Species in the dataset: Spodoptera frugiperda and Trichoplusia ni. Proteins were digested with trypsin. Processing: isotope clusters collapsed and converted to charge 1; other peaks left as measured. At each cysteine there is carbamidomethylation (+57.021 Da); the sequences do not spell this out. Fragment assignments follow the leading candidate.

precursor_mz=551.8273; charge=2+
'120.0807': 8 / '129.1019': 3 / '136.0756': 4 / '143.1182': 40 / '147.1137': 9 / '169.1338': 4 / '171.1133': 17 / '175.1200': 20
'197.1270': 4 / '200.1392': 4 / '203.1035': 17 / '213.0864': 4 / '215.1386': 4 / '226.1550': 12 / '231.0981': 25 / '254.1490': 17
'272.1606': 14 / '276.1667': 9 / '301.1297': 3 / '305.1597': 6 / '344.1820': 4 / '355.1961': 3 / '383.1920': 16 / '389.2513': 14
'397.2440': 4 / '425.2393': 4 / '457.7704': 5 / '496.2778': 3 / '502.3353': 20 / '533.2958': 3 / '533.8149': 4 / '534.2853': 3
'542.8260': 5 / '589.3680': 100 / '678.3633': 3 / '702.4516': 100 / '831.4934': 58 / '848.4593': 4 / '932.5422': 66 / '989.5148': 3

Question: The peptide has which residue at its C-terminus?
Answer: It is arginine (R).

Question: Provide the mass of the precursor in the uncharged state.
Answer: M = (m/z − 1.00728) × 2 = 1101.640 Da.

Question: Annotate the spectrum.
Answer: 143.1182 a_2+, 171.1133 b_2+, 175.1200 y_1+, 197.1270 int(LT-H2O), 203.1035 int(TE-CO), 213.0864 int(TE-H2O), 215.1386 int(LT), 231.0981 int(TE), 254.1490 b_3-H2O+, 272.1606 b_3+, 276.1667 y_2+, 344.1820 int(LTE), 383.1920 b_4-H2O+, 389.2513 y_3+, 457.7704 y_8-H2O++, 496.2778 b_5-H2O+, 502.3353 y_4+, 542.8260 p-H2O++, 589.3680 y_5+, 702.4516 y_6+, 831.4934 y_7+, 932.5422 y_8+

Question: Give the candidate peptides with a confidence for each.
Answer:
1. GLTELSLLTR | firm, 99%

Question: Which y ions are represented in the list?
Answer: y1, y2, y3, y4, y5, y6, y7 and y8.

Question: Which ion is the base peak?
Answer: m/z 589.3680 represents y_5+, namely the last 5 residues (SLLTR), charge 1+.

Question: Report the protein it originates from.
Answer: Uncharacterized protein LOC118281201 (LOC118281201, A0A9R0DK20, Spodoptera frugiperda), residues 550 to 559 (other genes whose proteins hold it: 2).

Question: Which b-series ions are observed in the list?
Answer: b2 and b3.